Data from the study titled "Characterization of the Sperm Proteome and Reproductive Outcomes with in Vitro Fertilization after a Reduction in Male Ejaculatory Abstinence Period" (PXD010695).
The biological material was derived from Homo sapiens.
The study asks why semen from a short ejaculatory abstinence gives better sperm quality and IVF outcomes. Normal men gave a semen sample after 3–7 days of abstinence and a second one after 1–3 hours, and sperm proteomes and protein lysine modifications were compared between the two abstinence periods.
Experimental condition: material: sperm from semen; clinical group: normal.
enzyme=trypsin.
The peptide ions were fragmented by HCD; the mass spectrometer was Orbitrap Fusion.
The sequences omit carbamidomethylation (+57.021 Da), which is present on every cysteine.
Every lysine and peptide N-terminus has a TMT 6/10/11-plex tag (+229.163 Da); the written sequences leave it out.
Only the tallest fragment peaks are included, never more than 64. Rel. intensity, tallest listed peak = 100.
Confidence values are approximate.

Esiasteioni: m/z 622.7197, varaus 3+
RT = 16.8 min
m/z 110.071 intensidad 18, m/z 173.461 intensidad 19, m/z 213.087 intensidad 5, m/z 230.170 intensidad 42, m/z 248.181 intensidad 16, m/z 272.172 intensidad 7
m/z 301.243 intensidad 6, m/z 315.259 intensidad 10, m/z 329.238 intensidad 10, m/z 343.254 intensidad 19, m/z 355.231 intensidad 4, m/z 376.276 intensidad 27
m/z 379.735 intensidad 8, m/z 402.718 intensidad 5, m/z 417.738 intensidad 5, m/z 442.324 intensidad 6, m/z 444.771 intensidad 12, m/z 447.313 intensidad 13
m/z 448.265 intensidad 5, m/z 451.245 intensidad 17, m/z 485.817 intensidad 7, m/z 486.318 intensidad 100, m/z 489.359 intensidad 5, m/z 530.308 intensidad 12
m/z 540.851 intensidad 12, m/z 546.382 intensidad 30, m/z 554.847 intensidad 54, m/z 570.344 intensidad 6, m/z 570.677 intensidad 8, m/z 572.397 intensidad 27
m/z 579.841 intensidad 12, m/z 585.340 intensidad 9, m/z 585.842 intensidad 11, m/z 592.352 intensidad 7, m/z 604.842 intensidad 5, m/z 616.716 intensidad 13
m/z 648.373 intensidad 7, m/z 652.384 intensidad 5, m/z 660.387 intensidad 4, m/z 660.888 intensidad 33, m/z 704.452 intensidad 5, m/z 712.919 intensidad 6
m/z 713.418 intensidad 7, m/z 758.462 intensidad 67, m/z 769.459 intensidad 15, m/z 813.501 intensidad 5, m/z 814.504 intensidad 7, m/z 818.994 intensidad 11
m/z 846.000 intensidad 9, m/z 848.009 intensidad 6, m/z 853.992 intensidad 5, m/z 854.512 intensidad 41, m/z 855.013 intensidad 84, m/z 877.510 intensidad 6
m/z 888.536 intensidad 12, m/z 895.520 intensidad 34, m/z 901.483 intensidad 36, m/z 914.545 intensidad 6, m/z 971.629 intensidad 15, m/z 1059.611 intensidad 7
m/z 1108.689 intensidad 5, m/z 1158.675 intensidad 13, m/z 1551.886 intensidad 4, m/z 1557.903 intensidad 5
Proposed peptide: VLGKDHPDVAK (almost certain, 99%)
Modified residues: only the fixed ones
Elemental formula: C76[13C]12H147N18[15N]3O22
Calculated mass: 1865.1343 Da
Precursor error: +1.6 ppm
Share of listed intensity explained: 51%
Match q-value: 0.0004
Order not fixed by the main ion series: G3-D5, P7-D8
Assigned peaks: imm(H) 110.071, int(PD) 213.087, tag ion 230.170, a1 301.243, b1 329.238, y1 376.276, y5^2 379.735, b2 442.324, y2 447.313, y6^2 448.265, b5^2 486.318, y3 546.382, b6^2 554.847, prec-H2O^3 616.716, b8^2 660.888, y9^2 712.919, y9^2 iso1 713.418, y5 758.462, y10^2 769.459, y6-H2O 877.510, y6 895.520, b5 971.629, b6 1108.689